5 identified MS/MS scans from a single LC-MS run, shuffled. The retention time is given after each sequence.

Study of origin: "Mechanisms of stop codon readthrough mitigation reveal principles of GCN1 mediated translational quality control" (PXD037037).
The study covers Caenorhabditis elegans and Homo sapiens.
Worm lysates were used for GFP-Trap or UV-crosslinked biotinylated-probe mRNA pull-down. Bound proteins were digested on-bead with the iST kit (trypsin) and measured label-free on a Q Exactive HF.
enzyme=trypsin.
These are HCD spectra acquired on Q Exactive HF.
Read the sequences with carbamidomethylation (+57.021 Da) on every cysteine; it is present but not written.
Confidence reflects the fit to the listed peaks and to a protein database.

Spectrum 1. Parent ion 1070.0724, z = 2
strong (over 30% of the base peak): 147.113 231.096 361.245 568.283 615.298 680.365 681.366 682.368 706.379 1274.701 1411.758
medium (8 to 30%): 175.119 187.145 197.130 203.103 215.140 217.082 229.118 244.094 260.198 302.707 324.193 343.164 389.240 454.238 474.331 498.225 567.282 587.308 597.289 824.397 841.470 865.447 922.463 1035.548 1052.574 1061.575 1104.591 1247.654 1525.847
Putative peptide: TELDGVIHGLGNETQTLTIK
Est. probability: 99%
Annotation:
1274.701 → y12
147.113 → y1
1411.758 → y13
231.096 → b2
361.245 → y3
706.379 → y13++
615.298 → b6
587.308 → a6
1104.591 → y10
244.094 → int(NE)
597.289 → b6-H2O
865.447 → b8
260.198 → y2
1035.548 → b10
203.103 → a2
922.463 → b9
498.225 → b5-H2O
215.140 → int(TL)
474.331 → y4
197.130 → int(TL-H2O)
187.145 → int(TL-CO)
824.397 → b16-H2O++
229.118 → int(LD)
tR = 137.5 min

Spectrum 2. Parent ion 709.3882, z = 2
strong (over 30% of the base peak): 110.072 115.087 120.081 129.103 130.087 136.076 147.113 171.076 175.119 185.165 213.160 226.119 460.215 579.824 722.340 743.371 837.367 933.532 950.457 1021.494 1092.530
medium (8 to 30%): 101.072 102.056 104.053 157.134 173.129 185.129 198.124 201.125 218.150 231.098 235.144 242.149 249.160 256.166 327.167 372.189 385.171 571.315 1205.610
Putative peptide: VLLAAIDQGTSSSR
Est. probability: 99%
Annotation:
213.160 → b2
185.165 → a2
175.119 → y1
1021.494 → y10
1092.530 → y11
950.457 → y9
837.367 → y8
722.340 → y7
101.072 → immonium Q
256.166 → int(LAA)
1205.610 → y12
tR = 90.9 min

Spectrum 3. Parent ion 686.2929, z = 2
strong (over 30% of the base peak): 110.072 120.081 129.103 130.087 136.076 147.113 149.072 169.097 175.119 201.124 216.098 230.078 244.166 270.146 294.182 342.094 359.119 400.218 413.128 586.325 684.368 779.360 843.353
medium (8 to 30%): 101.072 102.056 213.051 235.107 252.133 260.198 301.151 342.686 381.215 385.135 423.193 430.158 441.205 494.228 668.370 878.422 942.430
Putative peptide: DNEAVSDFAM(+15.99)EK
Est. probability: 99%
Annotation:
230.078 → b2
129.103 → y1-H2O
147.113 → y1
359.119 → b3
779.360 → y7-CH4SO
843.353 → y7
120.081 → immonium F
342.094 → b3-NH3
130.087 → y1-NH3
413.128 → b4-NH3
213.051 → b2-NH3
102.056 → immonium E
423.193 → y3
942.430 → y8
430.158 → b4
494.228 → y4
878.422 → y8-CH4SO
tR = 65.4 min

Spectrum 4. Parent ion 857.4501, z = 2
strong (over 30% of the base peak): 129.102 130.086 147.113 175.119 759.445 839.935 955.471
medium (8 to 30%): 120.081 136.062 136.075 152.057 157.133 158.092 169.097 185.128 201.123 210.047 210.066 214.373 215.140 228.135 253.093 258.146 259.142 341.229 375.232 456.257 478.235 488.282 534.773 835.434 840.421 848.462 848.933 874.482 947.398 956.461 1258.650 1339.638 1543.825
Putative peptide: ALRDQQQDIAAEVTR
Est. probability: 99%
Annotation:
175.119 → y1
955.471 → b8
759.445 → y7
456.257 → b4
259.142 → y2-NH3
1258.650 → y11
848.933 → precursor-NH3++
375.232 → y3
157.133 → a2
158.092 → y1-NH3
201.123 → int(VT)
1339.638 → b12
534.773 → b9++
185.128 → b2
478.235 → b8++
341.229 → b3
840.421 → b7
tR = 66.9 min

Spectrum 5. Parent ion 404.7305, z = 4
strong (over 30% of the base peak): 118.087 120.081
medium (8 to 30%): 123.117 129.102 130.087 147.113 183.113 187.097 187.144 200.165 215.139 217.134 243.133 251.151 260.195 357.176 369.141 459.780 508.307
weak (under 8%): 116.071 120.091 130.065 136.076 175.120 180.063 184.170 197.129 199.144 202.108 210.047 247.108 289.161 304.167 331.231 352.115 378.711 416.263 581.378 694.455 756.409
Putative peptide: LENPFPSHLHLAIK
Est. probability: 99%
Annotation:
120.081 → immonium F
147.113 → y1
129.102 → y1-H2O
130.087 → y1-NH3
357.176 → b3
243.133 → b2
215.139 → a2
508.307 → y9++
260.195 → y2
459.780 → y8++
251.151 → int(HL)
416.263 → y7++
581.378 → y5
331.231 → y3
694.455 → y6
tR = 115.4 min